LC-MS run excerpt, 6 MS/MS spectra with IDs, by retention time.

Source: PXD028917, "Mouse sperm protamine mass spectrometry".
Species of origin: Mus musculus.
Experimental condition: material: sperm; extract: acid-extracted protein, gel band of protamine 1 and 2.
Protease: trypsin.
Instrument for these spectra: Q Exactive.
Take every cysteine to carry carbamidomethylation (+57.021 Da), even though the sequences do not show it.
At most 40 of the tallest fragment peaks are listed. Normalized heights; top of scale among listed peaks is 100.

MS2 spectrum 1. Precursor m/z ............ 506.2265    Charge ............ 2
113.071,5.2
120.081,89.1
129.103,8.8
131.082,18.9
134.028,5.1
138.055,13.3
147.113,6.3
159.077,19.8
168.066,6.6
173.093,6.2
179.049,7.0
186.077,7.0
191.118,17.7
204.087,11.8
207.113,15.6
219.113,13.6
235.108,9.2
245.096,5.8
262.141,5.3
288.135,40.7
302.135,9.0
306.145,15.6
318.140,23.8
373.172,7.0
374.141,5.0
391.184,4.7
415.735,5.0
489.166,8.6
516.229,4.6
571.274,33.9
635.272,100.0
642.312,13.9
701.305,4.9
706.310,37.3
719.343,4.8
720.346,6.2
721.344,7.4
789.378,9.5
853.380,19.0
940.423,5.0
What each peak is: 147.113 is y1 +K; 262.141 is y2 +D; 391.184 is y3 +E; 635.272 is y5 +PM(ox); 318.140 is y5^2; 706.310 is y6 +A; 853.380 is y7 +F; 159.077 is b2 +AS; 306.145 is b3 +F; 129.103 is y1-H2O; 373.172 is y3-H2O; 571.274 is y5-CH4SO; 642.312 is y6-CH4SO; 789.378 is y7-CH4SO; 288.135 is b3-H2O; 131.082 is a2; 191.118 is internal FA-CO; 207.113 is internal SF-CO; 219.113 is internal FA; 235.108 is internal SF; 245.096 is internal PM(ox); 374.141 is internal PM(ox)E; 489.166 is internal PM(ox)ED; 120.081 is Imm-F
Proposed peptide: ASFAPM(ox)EDK
Estimated probability: 0.98
Error: +0.5 ppm | Share of listed intensity explained: 83% | Bond coverage: 6 of 8 | Precursor neutral mass: 1010.438 Da

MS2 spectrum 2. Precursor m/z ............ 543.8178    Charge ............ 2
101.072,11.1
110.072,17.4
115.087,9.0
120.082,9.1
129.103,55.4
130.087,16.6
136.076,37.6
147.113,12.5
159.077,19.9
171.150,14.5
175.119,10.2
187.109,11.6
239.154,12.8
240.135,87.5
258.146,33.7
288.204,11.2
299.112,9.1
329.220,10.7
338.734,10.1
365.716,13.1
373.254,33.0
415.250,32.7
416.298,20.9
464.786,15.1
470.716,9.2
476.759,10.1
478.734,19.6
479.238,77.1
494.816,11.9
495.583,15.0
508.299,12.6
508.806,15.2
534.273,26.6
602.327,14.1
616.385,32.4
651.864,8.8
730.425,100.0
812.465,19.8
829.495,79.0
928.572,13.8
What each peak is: 147.113 is y1 +K; 416.298 is y3 +LR; 616.385 is y5 +AE; 730.425 is y6 +N; 365.716 is y6^2; 829.495 is y7 +V; 415.250 is y7^2; 928.572 is y8 +V; 464.786 is y8^2; 508.299 is y9^2 +S; 159.077 is b2 +AS; 258.146 is b3 +V; 129.103 is y1-H2O; 130.087 is y1-NH3; 812.465 is y7-NH3; 240.135 is b3-H2O; 187.109 is internal SV; 508.806 is y9^2 iso1
Proposed peptide: ASVVNAELRK
Estimated probability: 0.99
Error: +1.6 ppm | Share of listed intensity explained: 60% | Bond coverage: 7 of 9 | Precursor neutral mass: 1085.621 Da

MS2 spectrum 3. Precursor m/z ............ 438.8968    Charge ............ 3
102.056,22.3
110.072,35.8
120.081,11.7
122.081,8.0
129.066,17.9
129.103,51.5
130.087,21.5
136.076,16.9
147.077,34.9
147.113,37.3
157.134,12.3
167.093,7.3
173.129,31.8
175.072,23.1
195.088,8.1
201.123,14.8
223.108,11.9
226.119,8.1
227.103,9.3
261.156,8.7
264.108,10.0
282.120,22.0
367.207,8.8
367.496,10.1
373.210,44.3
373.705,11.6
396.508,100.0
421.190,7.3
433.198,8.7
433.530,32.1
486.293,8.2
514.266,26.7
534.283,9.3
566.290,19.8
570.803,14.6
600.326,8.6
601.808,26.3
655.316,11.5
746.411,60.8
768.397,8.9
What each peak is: 147.113 is y1 +K; 373.210 is y3 +PE; 486.293 is y4 +L; 746.411 is y6 +PY; 373.705 is y6^2; 514.266 is y9^2 +SGH; 570.803 is y10^2 +I; 175.072 is b2 +SS; 129.103 is y1-H2O; 130.087 is y1-NH3; 147.077 is a2; 264.108 is internal SGH-H2O; 282.120 is internal SGH; 102.056 is Imm-E; 110.072 is Imm-H; 136.076 is Imm-Y
Proposed peptide: SSISGHPYLPEK
Estimated probability: 0.99
Error: +5.3 ppm | Share of listed intensity explained: 52% | Bond coverage: 6 of 11 | Precursor neutral mass: 1313.669 Da

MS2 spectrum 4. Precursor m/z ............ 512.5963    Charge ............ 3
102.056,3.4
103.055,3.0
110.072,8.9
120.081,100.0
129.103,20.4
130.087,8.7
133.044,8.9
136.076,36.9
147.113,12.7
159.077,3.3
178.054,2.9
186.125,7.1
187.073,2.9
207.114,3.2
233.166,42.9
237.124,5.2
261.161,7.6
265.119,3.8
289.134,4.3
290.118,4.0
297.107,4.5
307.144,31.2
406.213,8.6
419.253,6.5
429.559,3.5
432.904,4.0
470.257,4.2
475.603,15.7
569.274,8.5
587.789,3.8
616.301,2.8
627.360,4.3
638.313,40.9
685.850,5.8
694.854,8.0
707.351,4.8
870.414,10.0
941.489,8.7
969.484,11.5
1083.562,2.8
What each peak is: 147.113 is y1 +K; 307.144 is y2 +C; 406.213 is y3 +V; 569.274 is y4 +Y; 587.789 is y9^2; 638.313 is y10^2 +T; 694.854 is y11^2 +L; 261.161 is b2 +FL; 129.103 is y1-H2O; 130.087 is y1-NH3; 289.134 is y2-H2O; 290.118 is y2-NH3; 685.850 is y11-H2O^2; 233.166 is a2; 237.124 is internal TY-CO; 265.119 is internal TY; 120.081 is Imm-F; 133.044 is Imm-C(cam); 136.076 is Imm-Y
Proposed peptide: FLTARNTYYVCK
Estimated probability: 0.99
Error: +4.4 ppm | Share of listed intensity explained: 75% | Bond coverage: 7 of 11 | Precursor neutral mass: 1534.767 Da

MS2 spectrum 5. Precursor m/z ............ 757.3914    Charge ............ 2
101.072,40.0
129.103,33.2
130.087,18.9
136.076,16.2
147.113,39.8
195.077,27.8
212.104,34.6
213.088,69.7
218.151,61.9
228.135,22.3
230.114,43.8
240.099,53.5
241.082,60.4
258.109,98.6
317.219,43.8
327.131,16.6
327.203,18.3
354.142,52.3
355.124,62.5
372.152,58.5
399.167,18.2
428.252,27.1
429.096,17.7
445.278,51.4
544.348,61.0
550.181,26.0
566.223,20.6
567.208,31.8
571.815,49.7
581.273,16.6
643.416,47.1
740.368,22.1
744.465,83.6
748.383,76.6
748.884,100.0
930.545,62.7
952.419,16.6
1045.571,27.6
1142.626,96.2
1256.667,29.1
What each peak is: 147.113 is y1 +K; 218.151 is y2 +A; 317.219 is y3 +V; 445.278 is y4 +Q; 544.348 is y5 +V; 643.416 is y6 +V; 744.465 is y7 +T; 930.545 is y8 +W; 1045.571 is y9 +D; 1142.626 is y10 +P; 571.815 is y10^2; 1256.667 is y11 +N; 258.109 is b2 +QE; 372.152 is b3 +N; 129.103 is y1-H2O; 130.087 is y1-NH3; 428.252 is y4-NH3; 240.099 is b2-H2O; 241.082 is b2-NH3; 354.142 is b3-H2O; 355.124 is b3-NH3; 566.223 is b5-H2O; 567.208 is b5-NH3; 952.419 is b8-H2O; 101.072 is a1; 230.114 is a2; 748.383 is prec-H2O^2; 212.104 is internal NP; 213.088 is internal PD; 228.135 is internal VQ; 327.131 is internal NPD; 327.203 is internal VVQ; 399.167 is internal PDW; 748.884 is prec-H2O^2 iso1
Proposed peptide: QENPDWTVVQVAK
Estimated probability: 0.99
Error: +7.3 ppm | Share of listed intensity explained: 93% | Bond coverage: 11 of 12 | Precursor neutral mass: 1512.768 Da

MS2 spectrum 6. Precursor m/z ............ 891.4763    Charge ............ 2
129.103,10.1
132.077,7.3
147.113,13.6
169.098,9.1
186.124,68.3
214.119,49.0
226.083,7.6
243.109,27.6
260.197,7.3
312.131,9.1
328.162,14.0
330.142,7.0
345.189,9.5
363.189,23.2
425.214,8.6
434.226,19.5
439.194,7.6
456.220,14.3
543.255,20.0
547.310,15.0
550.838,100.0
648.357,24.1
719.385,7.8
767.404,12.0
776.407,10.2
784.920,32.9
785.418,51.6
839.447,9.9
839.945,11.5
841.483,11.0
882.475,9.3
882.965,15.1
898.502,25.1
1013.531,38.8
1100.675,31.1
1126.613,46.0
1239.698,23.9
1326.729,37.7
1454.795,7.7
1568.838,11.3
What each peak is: 147.113 is y1 +K; 363.189 is y3 +SE; 434.226 is y4 +A; 547.310 is y5 +L; 648.357 is y6 +T; 785.418 is y7 +H; 898.502 is y8 +L; 1013.531 is y9 +D; 1126.613 is y10 +L; 1239.698 is y11 +L; 1326.729 is y12 +S; 1454.795 is y13 +Q; 1568.838 is y14 +N; 784.920 is y14^2; 214.119 is b2 +NV; 328.162 is b3 +N; 456.220 is b4 +Q; 543.255 is b5 +S; 129.103 is y1-H2O; 767.404 is y7-H2O; 719.385 is y13-NH3^2; 776.407 is y14-NH3^2; 439.194 is b4-NH3; 186.124 is a2; 882.475 is prec-H2O^2; 882.965 is prec-NH3^2; 243.109 is internal NQ; 312.131 is internal NQS-H2O; 330.142 is internal NQS
Proposed peptide: NVNQSLLDLHTLASEK
Estimated probability: 0.99
Error: +3.4 ppm | Share of listed intensity explained: 75% | Bond coverage: 13 of 15 | Precursor neutral mass: 1780.938 Da